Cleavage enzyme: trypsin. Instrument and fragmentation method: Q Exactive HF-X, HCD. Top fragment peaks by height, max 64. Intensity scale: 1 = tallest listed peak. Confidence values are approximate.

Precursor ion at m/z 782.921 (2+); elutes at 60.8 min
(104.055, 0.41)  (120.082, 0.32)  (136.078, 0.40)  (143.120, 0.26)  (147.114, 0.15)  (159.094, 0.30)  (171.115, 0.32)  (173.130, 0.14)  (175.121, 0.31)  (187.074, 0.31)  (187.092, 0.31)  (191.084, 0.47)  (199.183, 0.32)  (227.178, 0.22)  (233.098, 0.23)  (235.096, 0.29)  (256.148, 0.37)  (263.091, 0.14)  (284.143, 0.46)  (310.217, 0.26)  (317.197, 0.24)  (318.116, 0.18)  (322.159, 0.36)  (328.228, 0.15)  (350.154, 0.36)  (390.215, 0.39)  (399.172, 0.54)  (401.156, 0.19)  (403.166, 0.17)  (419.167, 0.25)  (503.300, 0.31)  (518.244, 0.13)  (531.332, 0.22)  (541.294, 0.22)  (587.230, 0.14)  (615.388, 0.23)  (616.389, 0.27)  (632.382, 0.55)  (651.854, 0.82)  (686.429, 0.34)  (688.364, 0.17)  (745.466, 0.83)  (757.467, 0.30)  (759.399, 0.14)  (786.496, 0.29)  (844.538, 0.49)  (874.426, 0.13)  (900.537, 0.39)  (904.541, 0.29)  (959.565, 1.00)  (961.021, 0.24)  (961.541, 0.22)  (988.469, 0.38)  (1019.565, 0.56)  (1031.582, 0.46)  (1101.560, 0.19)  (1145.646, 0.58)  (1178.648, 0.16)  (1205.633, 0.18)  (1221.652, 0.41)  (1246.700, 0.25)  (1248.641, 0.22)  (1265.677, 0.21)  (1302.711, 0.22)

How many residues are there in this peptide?
Peptide length = 14 residues.

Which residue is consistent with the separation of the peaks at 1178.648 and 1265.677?
The difference is 87.029, which corresponds to serine (S), residue mass 87.032.

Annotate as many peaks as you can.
{"y1+ +R": 175.121, "y3+ +SQ": 390.215, "y4+ +I": 503.300, "y5+ +I": 616.389, "y7+ +GL": 786.496, "y8+ +N": 900.537, "y9+ +M": 1031.582, "y10+ +F": 1178.648, "y11+ +S": 1265.677, "b2+ +GL": 171.115, "a2+": 143.120, "M immonium": 104.055, "F immonium": 120.082}

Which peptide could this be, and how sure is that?
GLESFMNGLIISQR - confident
Likely co-fragmented peptide: MMPWDFAAGQVLAK, 2+, precursor 782.90. Ions: y1+ 147.114, b2+ 263.091, y6+ 615.388, y7+ 686.429, y8+ 757.467, y9+ 904.541, y10+ 1019.565